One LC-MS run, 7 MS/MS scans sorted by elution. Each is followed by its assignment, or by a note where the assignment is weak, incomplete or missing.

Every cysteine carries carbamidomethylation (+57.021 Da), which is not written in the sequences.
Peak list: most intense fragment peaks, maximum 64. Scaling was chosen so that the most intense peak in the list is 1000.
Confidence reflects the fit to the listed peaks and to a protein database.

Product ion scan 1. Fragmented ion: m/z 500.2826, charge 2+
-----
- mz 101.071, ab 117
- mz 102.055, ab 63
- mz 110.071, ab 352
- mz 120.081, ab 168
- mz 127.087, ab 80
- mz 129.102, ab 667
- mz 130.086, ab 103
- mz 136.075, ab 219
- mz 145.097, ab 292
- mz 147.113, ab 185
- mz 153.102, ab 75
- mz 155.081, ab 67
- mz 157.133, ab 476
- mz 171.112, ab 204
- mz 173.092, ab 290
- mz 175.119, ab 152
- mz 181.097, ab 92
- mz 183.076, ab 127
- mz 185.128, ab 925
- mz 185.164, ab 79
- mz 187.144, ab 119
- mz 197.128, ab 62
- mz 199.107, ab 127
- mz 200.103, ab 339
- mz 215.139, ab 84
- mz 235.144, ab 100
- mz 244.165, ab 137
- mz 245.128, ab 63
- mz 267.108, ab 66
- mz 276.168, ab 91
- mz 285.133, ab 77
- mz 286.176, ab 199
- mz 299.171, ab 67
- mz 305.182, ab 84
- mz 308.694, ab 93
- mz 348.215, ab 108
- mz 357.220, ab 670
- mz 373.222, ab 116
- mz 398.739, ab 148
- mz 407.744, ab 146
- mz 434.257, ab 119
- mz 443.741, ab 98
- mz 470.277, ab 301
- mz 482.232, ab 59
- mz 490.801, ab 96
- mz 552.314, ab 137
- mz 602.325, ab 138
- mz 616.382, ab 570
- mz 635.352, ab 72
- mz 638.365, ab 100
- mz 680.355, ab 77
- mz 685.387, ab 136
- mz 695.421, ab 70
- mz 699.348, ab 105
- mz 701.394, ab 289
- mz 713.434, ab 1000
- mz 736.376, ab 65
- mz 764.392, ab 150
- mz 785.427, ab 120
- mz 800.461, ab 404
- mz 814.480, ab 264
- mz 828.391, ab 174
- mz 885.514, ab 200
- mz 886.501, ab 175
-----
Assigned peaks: 175.119 (y1 +R); 602.325 (y5); 701.394 (y6 +V); 800.461 (y7 +V); 200.103 (b2 +AQ); 299.171 (b3 +V); 183.076 (b2-NH3); 101.071 (Imm-Q); 102.055 (Imm-E)
Match: AQVVENALR
Confidence in the match: 65%
Alternative assignments: other (35%)
Measured neutral mass: 998.551 Da
Probably co-isolated: IATPPFKPK (2+), giving 147.113 (y1); 185.128 (b2); 244.165 (y2); 286.176 (b3); 616.382 (y5); 713.434 (y6); 814.480 (y7); 885.514 (y8)

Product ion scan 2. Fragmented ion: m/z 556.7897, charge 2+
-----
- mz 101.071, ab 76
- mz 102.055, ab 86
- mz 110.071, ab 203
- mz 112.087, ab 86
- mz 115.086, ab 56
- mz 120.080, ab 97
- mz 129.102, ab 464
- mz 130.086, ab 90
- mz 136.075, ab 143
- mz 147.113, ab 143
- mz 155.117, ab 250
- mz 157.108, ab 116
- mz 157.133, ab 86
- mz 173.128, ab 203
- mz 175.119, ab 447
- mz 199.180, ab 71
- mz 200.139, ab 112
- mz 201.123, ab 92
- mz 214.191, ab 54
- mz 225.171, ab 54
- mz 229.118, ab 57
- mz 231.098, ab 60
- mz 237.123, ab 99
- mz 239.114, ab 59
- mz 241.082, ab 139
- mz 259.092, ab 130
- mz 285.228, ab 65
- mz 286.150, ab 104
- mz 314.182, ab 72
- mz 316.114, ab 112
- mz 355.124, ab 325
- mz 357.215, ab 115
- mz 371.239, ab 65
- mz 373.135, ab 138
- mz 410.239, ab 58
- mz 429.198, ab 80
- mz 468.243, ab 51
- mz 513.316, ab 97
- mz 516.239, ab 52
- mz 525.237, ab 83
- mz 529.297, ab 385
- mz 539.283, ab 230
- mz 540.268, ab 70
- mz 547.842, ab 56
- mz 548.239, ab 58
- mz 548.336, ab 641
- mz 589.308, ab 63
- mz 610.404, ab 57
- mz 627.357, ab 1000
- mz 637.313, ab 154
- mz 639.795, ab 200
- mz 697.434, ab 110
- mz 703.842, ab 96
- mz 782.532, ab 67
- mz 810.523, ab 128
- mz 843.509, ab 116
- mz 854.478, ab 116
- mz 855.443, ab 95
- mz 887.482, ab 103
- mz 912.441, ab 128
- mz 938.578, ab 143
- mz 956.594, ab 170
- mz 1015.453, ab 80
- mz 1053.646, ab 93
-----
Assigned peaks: 175.119 (y1 +R); 627.357 (y5); 314.182 (y5^2+); 854.478 (y7 +NI); 259.092 (b2 +EE); 373.135 (b3 +N); 157.108 (y1-H2O); 241.082 (b2-H2O); 355.124 (b3-H2O); 102.055 (a1); 231.098 (a2); 101.071 (Imm-Q); 112.087 (Imm-R-NH3)
Match: EENIPQNIR
Confidence in the match: 55%
Alternative assignments: other (45%)
Measured neutral mass: 1111.565 Da
Probably co-isolated: RIVIQSIQR (2+), giving 610.404 (b5); 697.434 (b6); 810.523 (b7); 843.509 (y7); 938.578 (b8); 956.594 (y8)

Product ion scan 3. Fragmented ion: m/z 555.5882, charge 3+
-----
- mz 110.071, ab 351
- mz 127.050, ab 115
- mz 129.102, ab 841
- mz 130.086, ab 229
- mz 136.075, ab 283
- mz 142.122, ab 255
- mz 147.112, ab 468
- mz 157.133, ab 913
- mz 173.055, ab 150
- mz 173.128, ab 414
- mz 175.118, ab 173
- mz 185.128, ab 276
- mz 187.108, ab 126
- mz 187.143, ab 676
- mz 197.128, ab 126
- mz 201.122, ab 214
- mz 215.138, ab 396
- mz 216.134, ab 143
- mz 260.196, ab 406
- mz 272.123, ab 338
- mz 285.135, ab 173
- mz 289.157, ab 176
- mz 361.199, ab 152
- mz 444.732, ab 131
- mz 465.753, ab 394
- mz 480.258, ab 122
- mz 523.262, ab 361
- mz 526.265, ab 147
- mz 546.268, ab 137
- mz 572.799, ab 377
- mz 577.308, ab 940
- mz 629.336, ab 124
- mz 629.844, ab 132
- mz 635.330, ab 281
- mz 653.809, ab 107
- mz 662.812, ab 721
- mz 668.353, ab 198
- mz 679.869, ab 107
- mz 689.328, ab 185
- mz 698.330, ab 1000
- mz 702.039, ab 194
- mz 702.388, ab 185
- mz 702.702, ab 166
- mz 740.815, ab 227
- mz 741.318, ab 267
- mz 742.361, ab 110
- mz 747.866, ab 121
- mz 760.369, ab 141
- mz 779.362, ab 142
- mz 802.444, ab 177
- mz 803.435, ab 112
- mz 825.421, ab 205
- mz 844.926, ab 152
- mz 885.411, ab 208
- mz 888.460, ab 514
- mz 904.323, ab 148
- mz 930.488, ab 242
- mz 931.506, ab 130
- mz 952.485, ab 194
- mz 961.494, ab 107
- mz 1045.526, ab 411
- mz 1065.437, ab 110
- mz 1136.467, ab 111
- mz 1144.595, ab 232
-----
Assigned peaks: 175.118 (y1 +R); 577.308 (y5); 289.157 (y5^2+); 779.362 (y7 +SD); 740.815 (y13^2+); 185.128 (b2 +AI); 480.258 (b5 +ASH); 157.133 (a2); 110.071 (Imm-H); 741.318 (y13^2+ iso1)
Match: AIASHCVM(ox)SDPASFR
Confidence in the match: 90%
Alternative assignments: none
Elemental formula: C69H109N21O23S2
Monoisotopic mass: 1663.7447 Da
Measured neutral mass: 1663.743 Da
Residues the ladder does not order: A1-I2, A3-H5, C6-M8, S9-D10, P11-F14

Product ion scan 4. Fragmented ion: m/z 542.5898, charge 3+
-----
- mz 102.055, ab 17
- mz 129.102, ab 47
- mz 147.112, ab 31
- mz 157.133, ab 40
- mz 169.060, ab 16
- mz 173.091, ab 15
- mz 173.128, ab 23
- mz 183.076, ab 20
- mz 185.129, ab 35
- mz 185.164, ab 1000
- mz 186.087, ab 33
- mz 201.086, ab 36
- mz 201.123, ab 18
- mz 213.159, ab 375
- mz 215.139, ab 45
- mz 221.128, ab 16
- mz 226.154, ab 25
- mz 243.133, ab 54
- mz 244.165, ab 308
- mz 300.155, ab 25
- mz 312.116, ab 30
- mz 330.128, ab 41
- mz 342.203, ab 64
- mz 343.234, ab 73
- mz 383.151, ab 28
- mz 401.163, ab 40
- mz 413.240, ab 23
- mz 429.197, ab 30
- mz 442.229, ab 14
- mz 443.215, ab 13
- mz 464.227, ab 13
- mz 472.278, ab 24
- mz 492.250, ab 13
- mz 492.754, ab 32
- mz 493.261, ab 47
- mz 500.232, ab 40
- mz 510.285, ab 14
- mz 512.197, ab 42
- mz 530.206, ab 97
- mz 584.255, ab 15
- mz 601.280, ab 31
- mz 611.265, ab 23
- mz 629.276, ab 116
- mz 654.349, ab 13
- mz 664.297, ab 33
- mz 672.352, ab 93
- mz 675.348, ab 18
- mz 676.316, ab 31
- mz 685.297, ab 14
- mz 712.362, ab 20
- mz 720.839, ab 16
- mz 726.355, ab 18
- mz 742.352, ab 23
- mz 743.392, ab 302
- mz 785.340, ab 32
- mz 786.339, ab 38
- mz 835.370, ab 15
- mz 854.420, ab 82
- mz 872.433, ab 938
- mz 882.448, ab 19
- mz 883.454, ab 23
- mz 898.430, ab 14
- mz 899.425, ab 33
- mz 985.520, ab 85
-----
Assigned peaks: 464.227 (y4); 676.316 (y6 +PD); 664.297 (y12^2+); 720.839 (y13^2+ +L); 186.087 (b2 +GQ); 169.060 (b2-NH3); 601.280 (b12-H2O^2+)
Match: GQLSFDSSKPDGTMR
Confidence in the match: 90%
Alternative assignments: none
Elemental formula: C67H108N20O25S
Monoisotopic mass: 1624.7515 Da
Protein's organism: Bacteroides intestinalis
Measured neutral mass: 1624.748 Da
Residues the ladder does not order: G1-Q2, S4-K9, P10-D11, G12-R15
Probably co-isolated: VIEAEAEVPK (2+), giving 147.112 (y1); 213.159 (b2); 244.165 (y2); 342.203 (b3); 343.234 (y3); 413.240 (b4); 472.278 (y4); 672.352 (y6); 743.392 (y7); 872.433 (y8); 985.520 (y9)

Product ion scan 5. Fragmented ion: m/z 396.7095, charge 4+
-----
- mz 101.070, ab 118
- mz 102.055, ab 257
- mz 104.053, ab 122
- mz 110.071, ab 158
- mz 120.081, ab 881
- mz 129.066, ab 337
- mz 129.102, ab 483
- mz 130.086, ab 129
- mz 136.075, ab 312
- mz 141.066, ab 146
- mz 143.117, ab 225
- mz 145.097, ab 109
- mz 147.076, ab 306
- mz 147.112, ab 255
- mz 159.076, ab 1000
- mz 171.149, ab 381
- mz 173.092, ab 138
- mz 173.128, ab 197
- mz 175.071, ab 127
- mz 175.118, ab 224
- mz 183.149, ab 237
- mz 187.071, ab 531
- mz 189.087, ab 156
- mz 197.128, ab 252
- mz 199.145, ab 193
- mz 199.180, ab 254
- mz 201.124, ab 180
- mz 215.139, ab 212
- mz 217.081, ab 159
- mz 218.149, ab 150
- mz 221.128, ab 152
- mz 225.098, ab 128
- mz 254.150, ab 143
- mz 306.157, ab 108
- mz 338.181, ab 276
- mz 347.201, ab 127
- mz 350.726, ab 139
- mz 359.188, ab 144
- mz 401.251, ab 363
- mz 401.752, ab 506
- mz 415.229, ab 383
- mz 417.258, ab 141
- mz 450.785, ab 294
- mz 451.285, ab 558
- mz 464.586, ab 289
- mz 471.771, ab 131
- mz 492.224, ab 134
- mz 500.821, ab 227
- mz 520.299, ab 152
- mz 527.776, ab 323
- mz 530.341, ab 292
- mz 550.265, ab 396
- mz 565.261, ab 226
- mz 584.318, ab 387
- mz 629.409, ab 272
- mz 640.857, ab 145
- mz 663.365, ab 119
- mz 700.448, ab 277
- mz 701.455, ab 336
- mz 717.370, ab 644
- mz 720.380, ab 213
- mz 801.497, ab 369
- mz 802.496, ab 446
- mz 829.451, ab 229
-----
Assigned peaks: 175.118 (y1 +R); 306.157 (y2 +M); 492.224 (y4 +GE); 717.370 (y6 +PK); 359.188 (y6^2+); 527.776 (y9^2+ +SHI); 584.318 (y10^2+ +L); 640.857 (y11^2+ +I); 175.071 (b2 +SS); 147.076 (a2); 102.055 (Imm-E); 104.053 (Imm-M); 110.071 (Imm-H)
Match: SSEILSHIPKGEMR
Confidence in the match: 99%
Alternative assignments: none
Elemental formula: C67H114N20O22S
Monoisotopic mass: 1582.8137 Da
Measured neutral mass: 1582.809 Da
Residues the ladder does not order: S6-I8, P9-K10, G11-E12

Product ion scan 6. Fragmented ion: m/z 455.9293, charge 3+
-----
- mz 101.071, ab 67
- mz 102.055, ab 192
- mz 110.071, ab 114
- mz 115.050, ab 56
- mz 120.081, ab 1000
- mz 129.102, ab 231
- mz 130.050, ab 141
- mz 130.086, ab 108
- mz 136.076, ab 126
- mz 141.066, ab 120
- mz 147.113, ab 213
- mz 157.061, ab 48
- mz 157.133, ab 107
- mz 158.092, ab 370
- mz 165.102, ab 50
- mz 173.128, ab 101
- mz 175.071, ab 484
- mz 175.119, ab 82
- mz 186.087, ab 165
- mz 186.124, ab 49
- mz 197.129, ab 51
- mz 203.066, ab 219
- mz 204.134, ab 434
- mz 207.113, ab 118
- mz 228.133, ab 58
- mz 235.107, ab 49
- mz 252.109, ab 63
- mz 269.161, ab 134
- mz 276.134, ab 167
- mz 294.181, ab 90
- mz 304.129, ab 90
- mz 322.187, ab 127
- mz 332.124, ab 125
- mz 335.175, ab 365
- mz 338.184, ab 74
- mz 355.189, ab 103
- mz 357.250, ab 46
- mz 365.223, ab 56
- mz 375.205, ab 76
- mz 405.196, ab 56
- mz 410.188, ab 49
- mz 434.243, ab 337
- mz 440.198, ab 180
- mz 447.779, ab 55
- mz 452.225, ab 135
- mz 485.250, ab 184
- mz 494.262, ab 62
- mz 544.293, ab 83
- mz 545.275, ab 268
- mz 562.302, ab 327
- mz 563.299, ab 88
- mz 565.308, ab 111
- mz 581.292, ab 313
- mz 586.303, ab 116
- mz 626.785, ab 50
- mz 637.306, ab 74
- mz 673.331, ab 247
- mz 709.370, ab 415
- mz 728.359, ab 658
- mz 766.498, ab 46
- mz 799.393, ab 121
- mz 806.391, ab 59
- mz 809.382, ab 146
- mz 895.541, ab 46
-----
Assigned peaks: none
Match: unassigned
Measured neutral mass: 1364.766 Da

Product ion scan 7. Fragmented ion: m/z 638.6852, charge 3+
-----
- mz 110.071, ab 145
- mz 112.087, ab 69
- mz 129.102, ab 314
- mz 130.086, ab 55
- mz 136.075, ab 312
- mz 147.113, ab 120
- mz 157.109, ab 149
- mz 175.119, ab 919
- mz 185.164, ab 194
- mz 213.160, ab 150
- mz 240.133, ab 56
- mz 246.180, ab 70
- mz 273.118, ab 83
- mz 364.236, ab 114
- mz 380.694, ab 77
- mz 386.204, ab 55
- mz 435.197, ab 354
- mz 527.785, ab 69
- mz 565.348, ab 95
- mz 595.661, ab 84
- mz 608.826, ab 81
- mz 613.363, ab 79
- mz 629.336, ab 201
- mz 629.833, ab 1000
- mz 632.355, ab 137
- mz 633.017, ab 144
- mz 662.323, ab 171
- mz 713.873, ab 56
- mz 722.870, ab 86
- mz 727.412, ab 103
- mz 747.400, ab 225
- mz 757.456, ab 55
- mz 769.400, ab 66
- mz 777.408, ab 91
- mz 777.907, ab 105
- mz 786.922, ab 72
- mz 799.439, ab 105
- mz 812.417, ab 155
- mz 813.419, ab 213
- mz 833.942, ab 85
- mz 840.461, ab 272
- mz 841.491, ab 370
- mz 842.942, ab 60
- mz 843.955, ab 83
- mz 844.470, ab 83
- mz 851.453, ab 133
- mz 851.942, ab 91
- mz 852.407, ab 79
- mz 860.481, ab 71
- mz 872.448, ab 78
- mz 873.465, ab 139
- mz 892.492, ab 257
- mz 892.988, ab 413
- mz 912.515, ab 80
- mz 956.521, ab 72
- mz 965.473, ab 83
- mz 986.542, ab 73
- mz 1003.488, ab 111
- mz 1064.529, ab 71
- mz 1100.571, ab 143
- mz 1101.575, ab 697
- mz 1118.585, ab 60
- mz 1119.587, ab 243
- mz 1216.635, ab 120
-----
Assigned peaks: 175.119 (y1 +R); 747.400 (y7); 860.481 (y8 +I); 722.870 (y13^2+); 786.922 (y14^2+ +K); 851.453 (y15^2+ +E); 213.160 (b2 +IV); 527.785 (b9^2+); 157.109 (y1-H2O); 713.873 (y13-H2O^2+); 777.907 (y14-H2O^2+); 842.942 (y15-NH3^2+); 185.164 (a2); 633.017 (parent-NH3^3+); 110.071 (Imm-H); 112.087 (Imm-R-NH3); 136.075 (Imm-Y)
Match: IVEKYGINHISTGDVLR
Confidence in the match: 90%
Alternative assignments: none
Elemental formula: C85H140N24O26
Monoisotopic mass: 1913.0371 Da
Measured neutral mass: 1913.034 Da
Residues the ladder does not order: I1-V2, Y5-H9, S11-L16
Probably co-isolated: RYDINPIIDR (2+), giving 435.197 (b3); 613.363 (y5); 662.323 (b5); 727.412 (y6); 1100.571 (b9); 1118.585 (y9)

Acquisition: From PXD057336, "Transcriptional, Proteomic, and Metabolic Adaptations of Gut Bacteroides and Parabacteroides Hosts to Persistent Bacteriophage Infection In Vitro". Digested with trypsin. Instrument: Orbitrap Exploris 480; fragmentation: HCD.